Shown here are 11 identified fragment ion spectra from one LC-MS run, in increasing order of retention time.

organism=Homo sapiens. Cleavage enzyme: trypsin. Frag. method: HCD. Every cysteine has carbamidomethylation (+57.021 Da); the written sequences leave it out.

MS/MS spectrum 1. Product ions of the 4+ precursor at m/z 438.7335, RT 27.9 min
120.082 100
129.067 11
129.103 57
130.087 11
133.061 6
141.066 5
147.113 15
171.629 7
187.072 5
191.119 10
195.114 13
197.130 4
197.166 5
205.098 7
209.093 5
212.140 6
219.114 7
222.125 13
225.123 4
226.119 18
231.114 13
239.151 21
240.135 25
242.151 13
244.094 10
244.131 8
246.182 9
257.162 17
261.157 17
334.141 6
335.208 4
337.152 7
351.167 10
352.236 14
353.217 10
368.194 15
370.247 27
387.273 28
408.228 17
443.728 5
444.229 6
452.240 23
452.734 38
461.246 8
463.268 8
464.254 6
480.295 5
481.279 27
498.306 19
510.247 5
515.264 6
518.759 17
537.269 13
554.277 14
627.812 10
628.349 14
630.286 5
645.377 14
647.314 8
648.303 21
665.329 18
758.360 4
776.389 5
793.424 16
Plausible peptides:
1) KQIQFADQKQEFNK, secure, 99%
Measured neutral mass: 1750.905 Da
Marked peaks: 120.082 immonium F, 129.103 y1-H2O, 130.087 y1-NH3, 147.113 y1, 187.072 int(AD), 191.119 int(FA-CO), 219.114 int(FA), 239.151 b2-H2O, 240.135 b2-NH3, 242.151 int(QI), 244.094 int(DQ), 244.131 y2-NH3, 257.162 b2, 261.157 y2, 334.141 int(FAD), 352.236 b3-H2O, 353.217 b3-NH3, 370.247 b3, 408.228 y3, 452.240 y7-H2O^2, 452.734 y7-NH3^2, 461.246 y7^2, 480.295 b4-H2O, 481.279 b4-NH3, 498.306 b4, 510.247 y8-NH3^2, 518.759 y8^2, 537.269 y4, 554.277 y9^2, 627.812 y10^2, 628.349 b5-NH3, 645.377 b5, 647.314 y5-H2O, 648.303 y5-NH3, 665.329 y5, 793.424 y6

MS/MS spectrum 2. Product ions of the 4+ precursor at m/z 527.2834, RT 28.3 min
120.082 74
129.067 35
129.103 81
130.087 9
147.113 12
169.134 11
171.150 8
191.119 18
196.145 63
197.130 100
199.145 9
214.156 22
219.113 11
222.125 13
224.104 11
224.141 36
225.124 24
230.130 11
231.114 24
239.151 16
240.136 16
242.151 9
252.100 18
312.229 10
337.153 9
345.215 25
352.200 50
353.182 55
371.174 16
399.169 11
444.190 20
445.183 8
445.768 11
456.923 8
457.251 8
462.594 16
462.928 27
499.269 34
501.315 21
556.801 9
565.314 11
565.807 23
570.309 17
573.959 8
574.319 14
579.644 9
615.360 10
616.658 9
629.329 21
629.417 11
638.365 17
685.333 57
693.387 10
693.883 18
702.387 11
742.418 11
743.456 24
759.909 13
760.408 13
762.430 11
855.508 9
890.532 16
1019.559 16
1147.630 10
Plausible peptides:
1) QIQFADQKQEFNKRPTK, secure, 99%
Measured neutral mass: 2105.104 Da
Marked peaks: 120.082 immonium F, 129.103 y1-H2O, 130.087 y1-NH3, 147.113 y1, 191.119 int(FA-CO), 214.156 a2, 219.113 int(FA), 224.141 b2-H2O, 225.124 b2-NH3, 242.151 b2, 345.215 y3, 352.200 b3-H2O, 353.182 b3-NH3, 445.768 y7^2, 499.269 b4-H2O, 501.315 y4, 565.314 y9-H2O^2, 565.807 y9-NH3^2, 570.309 b5-H2O, 574.319 y9^2, 579.644 y14^3, 629.417 y5, 638.365 y10^2, 685.333 b6-H2O, 693.387 y11-H2O^2, 693.883 y11-NH3^2, 702.387 y11^2, 743.456 y6, 759.909 y12^2, 760.408 y12^2 iso1, 890.532 y7, 1019.559 y8, 1147.630 y9

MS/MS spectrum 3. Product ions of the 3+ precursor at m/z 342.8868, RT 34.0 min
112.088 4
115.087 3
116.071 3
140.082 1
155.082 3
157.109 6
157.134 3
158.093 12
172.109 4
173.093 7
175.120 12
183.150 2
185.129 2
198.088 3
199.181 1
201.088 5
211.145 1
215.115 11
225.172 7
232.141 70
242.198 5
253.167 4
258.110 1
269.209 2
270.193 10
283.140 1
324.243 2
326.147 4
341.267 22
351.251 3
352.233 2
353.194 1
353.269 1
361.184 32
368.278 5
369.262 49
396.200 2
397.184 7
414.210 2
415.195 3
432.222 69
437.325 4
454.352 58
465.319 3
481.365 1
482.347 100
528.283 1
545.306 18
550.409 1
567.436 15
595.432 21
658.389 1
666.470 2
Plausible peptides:
1) RIVLLAEGR, secure, 99%
Measured neutral mass: 1025.639 Da
Marked peaks: 112.088 immonium R-NH3, 157.109 y1-H2O, 157.134 int(LA-CO), 158.093 y1-NH3, 173.093 int(AE-CO), 175.120 y1, 185.129 int(LA), 201.088 int(AE), 215.115 y2-NH3, 232.141 y2, 242.198 a2, 253.167 b2-NH3, 258.110 int(AEG), 270.193 b2, 341.267 a3, 351.251 b3-H2O, 352.233 b3-NH3, 361.184 y3, 369.262 b3, 414.210 y4-H2O, 415.195 y4-NH3, 432.222 y4, 454.352 a4, 465.319 b4-NH3, 482.347 b4, 528.283 y5-NH3, 545.306 y5, 567.436 a5, 595.432 b5, 658.389 y6, 666.470 b6

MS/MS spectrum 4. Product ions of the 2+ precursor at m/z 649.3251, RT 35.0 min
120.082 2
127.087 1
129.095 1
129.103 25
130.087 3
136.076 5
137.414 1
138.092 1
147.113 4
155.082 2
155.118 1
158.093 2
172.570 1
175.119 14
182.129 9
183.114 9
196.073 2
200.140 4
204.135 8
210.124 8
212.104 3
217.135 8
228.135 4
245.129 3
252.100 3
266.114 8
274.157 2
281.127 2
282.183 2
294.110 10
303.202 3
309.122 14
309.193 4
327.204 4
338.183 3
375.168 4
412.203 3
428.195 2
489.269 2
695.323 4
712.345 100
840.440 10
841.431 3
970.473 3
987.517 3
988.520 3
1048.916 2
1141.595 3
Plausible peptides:
1) [Acetyl]-NGPFKPNYYR, secure, 99%
Measured neutral mass: 1296.636 Da
Marked peaks: 120.082 immonium F, 127.087 int(GP-CO), 136.076 immonium Y, 155.082 int(GP), 158.093 y1-NH3, 175.119 y1, 196.073 b2-H2O, 212.104 int(PN), 217.135 int(PF-CO), 245.129 int(PF), 294.110 b3-NH3, 338.183 y2, 375.168 int(PNY), 695.323 y5-NH3, 712.345 y5, 840.440 y6, 970.473 y7-NH3, 987.517 y7, 988.520 y7 iso1, 1141.595 y9

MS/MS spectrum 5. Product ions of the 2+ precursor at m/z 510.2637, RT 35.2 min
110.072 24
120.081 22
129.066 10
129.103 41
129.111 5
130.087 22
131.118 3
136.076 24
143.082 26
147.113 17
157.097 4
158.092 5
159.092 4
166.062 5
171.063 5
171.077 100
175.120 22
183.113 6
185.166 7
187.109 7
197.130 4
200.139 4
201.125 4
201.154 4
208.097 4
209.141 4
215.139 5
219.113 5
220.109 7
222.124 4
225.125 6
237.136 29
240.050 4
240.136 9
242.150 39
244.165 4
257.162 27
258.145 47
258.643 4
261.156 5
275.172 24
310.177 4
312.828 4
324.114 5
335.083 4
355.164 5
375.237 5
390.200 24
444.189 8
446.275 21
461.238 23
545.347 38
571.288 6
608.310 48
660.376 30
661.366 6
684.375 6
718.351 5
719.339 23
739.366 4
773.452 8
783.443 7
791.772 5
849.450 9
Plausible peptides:
1) [Acetyl]-QIQFADQK, secure, 99%
Measured neutral mass: 1018.513 Da
Marked peaks: 120.081 immonium F, 129.103 y1-H2O, 130.087 y1-NH3, 143.082 a1, 147.113 y1, 171.077 b1, 219.113 int(FA), 242.150 int(IQ), 257.162 y2-H2O, 258.145 y2-NH3, 275.172 y2, 390.200 y3, 461.238 y4, 608.310 y5, 718.351 y6-H2O, 719.339 y6-NH3, 849.450 y7
Probable second peptide in the scan: MGHSNTEIDVASLR (3+, m/z 510.59): 175.120 y1, 375.237 y3, 446.275 y4, 545.347 y5, 773.452 y7

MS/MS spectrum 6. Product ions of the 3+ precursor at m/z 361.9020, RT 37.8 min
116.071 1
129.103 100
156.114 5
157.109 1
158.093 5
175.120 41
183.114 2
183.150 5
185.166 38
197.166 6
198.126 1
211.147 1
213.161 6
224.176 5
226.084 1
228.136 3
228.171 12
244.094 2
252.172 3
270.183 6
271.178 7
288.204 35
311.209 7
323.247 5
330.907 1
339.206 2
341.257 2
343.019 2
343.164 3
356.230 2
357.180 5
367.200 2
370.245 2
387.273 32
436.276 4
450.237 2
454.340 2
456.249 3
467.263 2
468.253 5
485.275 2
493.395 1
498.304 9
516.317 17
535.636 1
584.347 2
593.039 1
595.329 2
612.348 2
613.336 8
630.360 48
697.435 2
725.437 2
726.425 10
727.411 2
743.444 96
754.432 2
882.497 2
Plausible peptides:
1) LVKLNEVIR, secure, 99%
Measured neutral mass: 1082.684 Da
Marked peaks: 157.109 y1-H2O, 158.093 y1-NH3, 175.120 y1, 185.166 a2, 213.161 b2, 226.084 int(NE-H2O), 228.136 int(LN), 228.171 int(VK), 244.094 int(NE), 271.178 y2-NH3, 288.204 y2, 323.247 b3-H2O, 341.257 b3, 343.164 int(NEV), 356.230 p-NH3^3, 357.180 int(LNE), 370.245 y3-NH3, 387.273 y3, 436.276 y7^2, 454.340 b4, 456.249 int(LNEV), 485.275 int(KLNE), 498.304 y4-H2O, 516.317 y4, 612.348 y5-H2O, 613.336 y5-NH3, 630.360 y5, 697.435 b6, 725.437 y6-H2O, 726.425 y6-NH3, 743.444 y6

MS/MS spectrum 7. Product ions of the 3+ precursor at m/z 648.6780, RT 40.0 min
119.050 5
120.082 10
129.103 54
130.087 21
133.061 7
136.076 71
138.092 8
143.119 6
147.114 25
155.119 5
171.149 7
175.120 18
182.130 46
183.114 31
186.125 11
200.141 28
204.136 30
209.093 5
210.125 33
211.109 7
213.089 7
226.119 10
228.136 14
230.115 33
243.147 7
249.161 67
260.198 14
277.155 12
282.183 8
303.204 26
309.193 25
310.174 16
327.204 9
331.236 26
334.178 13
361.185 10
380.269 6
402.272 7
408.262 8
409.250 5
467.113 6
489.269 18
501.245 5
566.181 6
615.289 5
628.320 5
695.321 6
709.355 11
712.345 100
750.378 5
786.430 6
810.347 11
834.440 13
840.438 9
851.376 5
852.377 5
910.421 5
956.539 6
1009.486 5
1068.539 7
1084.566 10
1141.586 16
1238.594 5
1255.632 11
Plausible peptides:
1) YLGLNKNGPFKPNYYR, secure, 99%
Measured neutral mass: 1943.012 Da
Marked peaks: 120.082 immonium F, 136.076 immonium Y, 175.120 y1, 249.161 a2, 277.155 b2, 334.178 b3, 501.245 y3, 615.289 y4, 628.320 y10^2, 695.321 y5-NH3, 712.345 y5, 786.430 b7-NH3, 834.440 y14^2, 840.438 y6, 1084.566 y8, 1141.586 y9, 1238.594 y10-NH3, 1255.632 y10
Probable second peptide in the scan: QVVVCGYGEVGK (2+, m/z 647.83): 147.114 y1, 204.136 y2, 228.136 b2, 303.204 y3, 327.204 b3, 489.269 y5, 709.355 y7

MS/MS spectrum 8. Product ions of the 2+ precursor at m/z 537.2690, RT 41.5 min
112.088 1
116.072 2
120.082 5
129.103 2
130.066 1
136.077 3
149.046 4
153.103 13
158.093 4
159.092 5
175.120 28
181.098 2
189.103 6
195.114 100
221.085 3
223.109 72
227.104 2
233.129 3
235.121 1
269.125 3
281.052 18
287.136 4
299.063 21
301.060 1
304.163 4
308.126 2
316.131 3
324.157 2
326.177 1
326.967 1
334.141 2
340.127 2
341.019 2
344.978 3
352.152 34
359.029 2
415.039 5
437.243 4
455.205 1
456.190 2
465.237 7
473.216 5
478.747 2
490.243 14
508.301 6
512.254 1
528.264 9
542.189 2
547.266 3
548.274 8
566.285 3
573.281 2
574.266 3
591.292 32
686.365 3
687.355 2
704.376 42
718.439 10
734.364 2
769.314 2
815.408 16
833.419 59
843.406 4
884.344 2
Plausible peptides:
1) [Acetyl]-TPELTWER, secure, 99%
Measured neutral mass: 1072.523 Da
Marked peaks: 112.088 immonium R-NH3, 116.072 a1, 158.093 y1-NH3, 159.092 immonium W, 175.120 y1, 223.109 b2-H2O, 227.104 int(PE), 287.136 y2-NH3, 304.163 y2, 316.131 int(WE), 352.152 b3-H2O, 465.237 b4-H2O, 473.216 y3-NH3, 490.243 y3, 528.264 p-H2O^2, 566.285 b5-H2O, 573.281 y4-H2O, 574.266 y4-NH3, 591.292 y4, 686.365 y5-H2O, 687.355 y5-NH3, 704.376 y5, 815.408 y6-H2O, 833.419 y6

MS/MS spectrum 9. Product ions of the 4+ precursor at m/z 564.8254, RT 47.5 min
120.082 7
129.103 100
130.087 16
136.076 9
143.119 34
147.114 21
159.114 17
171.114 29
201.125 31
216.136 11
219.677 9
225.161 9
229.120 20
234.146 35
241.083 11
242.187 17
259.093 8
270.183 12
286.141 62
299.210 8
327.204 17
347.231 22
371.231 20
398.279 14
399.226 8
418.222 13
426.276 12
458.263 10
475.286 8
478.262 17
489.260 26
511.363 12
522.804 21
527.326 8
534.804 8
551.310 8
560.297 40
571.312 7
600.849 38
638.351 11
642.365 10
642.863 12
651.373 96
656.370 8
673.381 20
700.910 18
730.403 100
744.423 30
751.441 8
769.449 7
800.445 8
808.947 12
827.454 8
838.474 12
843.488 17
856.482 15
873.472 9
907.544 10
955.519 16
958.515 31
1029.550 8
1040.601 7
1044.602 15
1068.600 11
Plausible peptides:
1) IKGIVEESVTGVHRLYQLSK, secure, 99%
Measured neutral mass: 2255.272 Da
Marked peaks: 129.103 y1-H2O, 130.087 y1-NH3, 136.076 immonium Y, 143.119 int(GI-CO), 147.114 y1, 171.114 int(GI), 201.125 int(VT), 216.136 y2-H2O, 225.161 b2-NH3, 229.120 int(VE), 234.146 y2, 241.083 int(EE-H2O), 242.187 b2, 259.093 int(EE), 270.183 int(GIV), 299.210 b3, 347.231 y3, 398.279 int(KGIV), 399.226 int(GIVE), 458.263 y4-NH3, 475.286 y4, 511.363 b5, 522.804 y8^2, 600.849 y10^2, 638.351 y5, 642.365 y11-H2O^2, 642.863 y11-NH3^2, 651.373 y11^2, 700.910 y12^2, 744.423 y13^2, 751.441 y6, 769.449 b7, 808.947 y14^2, 838.474 b8-H2O, 856.482 b8, 873.472 y15^2, 907.544 y7, 1044.602 y8

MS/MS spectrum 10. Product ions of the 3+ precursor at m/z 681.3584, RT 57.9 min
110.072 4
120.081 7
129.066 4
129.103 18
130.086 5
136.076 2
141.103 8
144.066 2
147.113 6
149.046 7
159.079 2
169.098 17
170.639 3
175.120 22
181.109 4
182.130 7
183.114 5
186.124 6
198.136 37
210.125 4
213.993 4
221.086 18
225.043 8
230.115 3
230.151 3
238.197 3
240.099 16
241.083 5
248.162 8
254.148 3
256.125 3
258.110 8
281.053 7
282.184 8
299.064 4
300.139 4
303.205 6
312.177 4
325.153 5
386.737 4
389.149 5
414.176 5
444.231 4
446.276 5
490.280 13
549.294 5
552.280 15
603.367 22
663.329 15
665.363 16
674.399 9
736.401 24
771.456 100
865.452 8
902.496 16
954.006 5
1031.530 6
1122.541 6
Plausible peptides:
1) [Acetyl]-REIEIAEQEMPALMALR, probable, 90%
Measured neutral mass: 2041.053 Da
Marked peaks: 141.103 int(PA-CO), 169.098 int(PA), 175.120 y1, 230.115 int(EQ-CO), 240.099 int(EQ-H2O), 258.110 int(EQ), 282.184 int(PAL), 300.139 int(MPA), 389.149 int(QEM), 490.280 y4, 552.280 b4-H2O, 603.367 y5, 665.363 b5-H2O, 674.399 y6, 736.401 b6-H2O, 771.456 y7, 865.452 b7-H2O, 902.496 y8, 1031.530 y9, 1122.541 b9-H2O

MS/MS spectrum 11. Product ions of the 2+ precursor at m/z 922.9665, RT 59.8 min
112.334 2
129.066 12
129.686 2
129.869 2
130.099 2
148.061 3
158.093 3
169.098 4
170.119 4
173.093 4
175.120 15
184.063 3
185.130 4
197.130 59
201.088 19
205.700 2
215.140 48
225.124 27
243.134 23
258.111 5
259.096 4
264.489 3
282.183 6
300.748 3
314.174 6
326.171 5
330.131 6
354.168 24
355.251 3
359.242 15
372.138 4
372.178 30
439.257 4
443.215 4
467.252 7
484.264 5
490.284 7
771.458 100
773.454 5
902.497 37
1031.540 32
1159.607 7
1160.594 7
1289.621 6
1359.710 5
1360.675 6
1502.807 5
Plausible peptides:
1) EIEIAEQ[Deamidated]EMPALMALR, secure, 99%
Measured neutral mass: 1843.918 Da
Marked peaks: 158.093 y1-NH3, 169.098 int(PA), 173.093 int(AE-CO), 175.120 y1, 185.130 int(IA), 201.088 int(AE), 215.140 a2, 225.124 b2-H2O, 243.134 b2, 259.096 int(EQ[Deamidated]), 282.183 int(PAL), 314.174 int(EIA), 330.131 int(AEQ[Deamidated]), 354.168 b3-H2O, 359.242 y3, 372.178 b3, 443.215 int(EIAE), 467.252 b4-H2O, 484.264 int(PALMA), 490.284 y4, 771.458 y7, 902.497 y8, 1031.540 y9, 1160.594 y10, 1289.621 y11, 1360.675 y12